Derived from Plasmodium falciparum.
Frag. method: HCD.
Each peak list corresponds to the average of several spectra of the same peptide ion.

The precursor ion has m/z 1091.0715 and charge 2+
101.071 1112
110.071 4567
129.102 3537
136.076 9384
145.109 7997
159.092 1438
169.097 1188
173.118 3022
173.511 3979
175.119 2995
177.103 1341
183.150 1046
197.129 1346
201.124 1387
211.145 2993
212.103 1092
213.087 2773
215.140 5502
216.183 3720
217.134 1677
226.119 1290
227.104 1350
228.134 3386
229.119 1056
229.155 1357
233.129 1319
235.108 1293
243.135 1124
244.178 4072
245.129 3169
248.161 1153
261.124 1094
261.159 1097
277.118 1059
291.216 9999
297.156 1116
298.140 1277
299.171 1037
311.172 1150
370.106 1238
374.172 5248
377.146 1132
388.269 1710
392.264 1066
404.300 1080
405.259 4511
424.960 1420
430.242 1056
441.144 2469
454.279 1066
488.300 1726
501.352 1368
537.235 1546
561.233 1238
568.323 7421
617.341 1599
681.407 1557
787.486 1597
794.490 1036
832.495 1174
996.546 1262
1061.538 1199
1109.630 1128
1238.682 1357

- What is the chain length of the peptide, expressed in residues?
  It contains 15 residues.

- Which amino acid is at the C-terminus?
  That is lysine (K).

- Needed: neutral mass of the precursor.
  Computed: 2180.128 Da. Method: (m/z − 1.00728) × 2.

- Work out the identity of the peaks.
  y1 +K(+144.10) at 291.216, y2 +N at 405.259, y3 +Y at 568.323, y4 +I at 681.407, y5 +L at 794.490, y7 +SD at 996.546, y8 +I at 1109.630, y9 +E at 1238.682, b1 +(+144.10)-V at 244.178, b3 +PF at 488.300, b4 +E at 617.341, a1 at 216.183, int PFE at 374.172, int PFEY at 537.235, imm Y at 136.076, intact tag at 145.109

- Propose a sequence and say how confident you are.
  (+144.10)-VPFEYYEISDLIYNK(+144.10) (prob. 99%)

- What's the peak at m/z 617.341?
  That's b4 at m/z 617.341, in other words the first 4 residues (VPFE), charge 1+.

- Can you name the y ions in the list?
  y1, y2, y3, y4, y5, y7, y8 and y9.

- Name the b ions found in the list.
  b1, b3 and b4.